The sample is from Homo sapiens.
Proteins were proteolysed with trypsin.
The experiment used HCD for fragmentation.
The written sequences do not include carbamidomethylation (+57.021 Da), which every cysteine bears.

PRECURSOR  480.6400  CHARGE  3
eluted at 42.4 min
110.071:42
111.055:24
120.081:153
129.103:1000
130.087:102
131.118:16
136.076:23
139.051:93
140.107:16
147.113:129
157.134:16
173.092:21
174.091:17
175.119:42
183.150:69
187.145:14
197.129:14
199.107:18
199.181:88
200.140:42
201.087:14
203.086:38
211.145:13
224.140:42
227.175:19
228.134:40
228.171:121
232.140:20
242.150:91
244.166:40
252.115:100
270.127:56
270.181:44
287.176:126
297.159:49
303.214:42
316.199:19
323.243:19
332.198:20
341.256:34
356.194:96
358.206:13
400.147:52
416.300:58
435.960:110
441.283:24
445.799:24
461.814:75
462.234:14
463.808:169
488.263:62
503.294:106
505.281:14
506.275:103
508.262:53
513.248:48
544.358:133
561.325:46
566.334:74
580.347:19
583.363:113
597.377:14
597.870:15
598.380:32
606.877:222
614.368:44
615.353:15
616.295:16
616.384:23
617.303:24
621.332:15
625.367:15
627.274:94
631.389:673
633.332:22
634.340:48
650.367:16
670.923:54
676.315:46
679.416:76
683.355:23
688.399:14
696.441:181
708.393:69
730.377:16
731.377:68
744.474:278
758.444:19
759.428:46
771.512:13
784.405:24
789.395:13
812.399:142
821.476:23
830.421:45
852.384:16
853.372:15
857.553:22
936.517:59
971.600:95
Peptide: VKLQNILSQLRK [0.99]
Elemental formula: C64H118N20O17
Protein: Chromodomain-helicase-DNA-binding protein 1-like (CHD1L, Q86WJ1)
Location: 309-320
Residues whose order the peaks leave open: none
Interpreted peaks: 129.10 y1-H2O, 130.09 y1-NH3, 147.11 y1, 200.14 y3-NH3++, 211.15 b2-NH3, 228.17 b2, 303.21 y2, 316.20 y5++, 323.24 b3-H2O, 341.26 b3, 356.19 internal LQN, 416.30 y3, 544.36 y4, 566.33 b5-NH3, 583.36 b5, 597.87 y10-H2O++, 606.88 y10++, 614.37 y5-NH3, 631.39 y5, 670.92 y11++, 679.42 b6-NH3, 696.44 b6, 744.47 y6, 857.55 y7, 971.60 y8